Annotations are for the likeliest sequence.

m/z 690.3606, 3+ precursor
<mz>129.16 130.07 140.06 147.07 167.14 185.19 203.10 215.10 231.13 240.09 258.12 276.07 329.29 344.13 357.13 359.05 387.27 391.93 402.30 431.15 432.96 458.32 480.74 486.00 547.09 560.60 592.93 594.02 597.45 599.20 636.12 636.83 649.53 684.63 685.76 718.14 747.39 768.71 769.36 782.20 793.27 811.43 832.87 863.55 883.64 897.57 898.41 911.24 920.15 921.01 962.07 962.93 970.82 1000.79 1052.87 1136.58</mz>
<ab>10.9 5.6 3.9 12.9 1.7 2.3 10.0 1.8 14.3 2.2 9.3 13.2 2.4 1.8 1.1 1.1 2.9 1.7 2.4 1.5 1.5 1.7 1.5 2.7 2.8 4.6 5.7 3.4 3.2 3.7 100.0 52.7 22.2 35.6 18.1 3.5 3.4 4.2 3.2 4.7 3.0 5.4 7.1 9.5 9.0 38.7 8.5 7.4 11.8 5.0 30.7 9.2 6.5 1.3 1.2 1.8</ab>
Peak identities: 129.16 = y(1)-H2O, 147.07 = y(1), 203.10 = a(2) or y(3)(2+), 231.13 = b(2), 258.12 = y(2)-H2O, 276.07 = y(2), 344.13 = b(3), 387.27 = y(3)-H2O, 547.09 = y(15)(3+), 597.45 = b(12)(2+), 684.63 = precursor-H2O(3+), 747.39 = y(6), 832.87 = b(16)(2+), 863.55 = y(16)(2+), 897.57 = b(17)(2+), 920.15 = y(17)(2+), 962.07 = b(18)(2+)
Best match: TELSPRPGAAGRELTQEEK - 0.99
Modified residues: none
Elemental formula: C86H145N27O32
Monoisotopic mass: 2068.0549 Da
Source protein: Translation initiation factor eIF2B subunit delta (Eif2b4, Q61749)
Location: 18-36
Species: Mus musculus
Observed mass: 2068.060 Da
Order not fixed by the main ion series: T1-E2, P5-R12, L14-Q16

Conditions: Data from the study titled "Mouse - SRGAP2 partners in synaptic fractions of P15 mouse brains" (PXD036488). Sample origin: Mus musculus. Conditions of this sample: strain: Swiss; material: brain synaptic membrane fraction; time: postnatal day 15; extract: co-immunoprecipitation, on-bead tryptic digest. The proteins had been digested by trypsin. Fragmentation by HCD; spectra measured on Orbitrap Fusion. The fragment scans are low resolution (about ±0.5 m/z).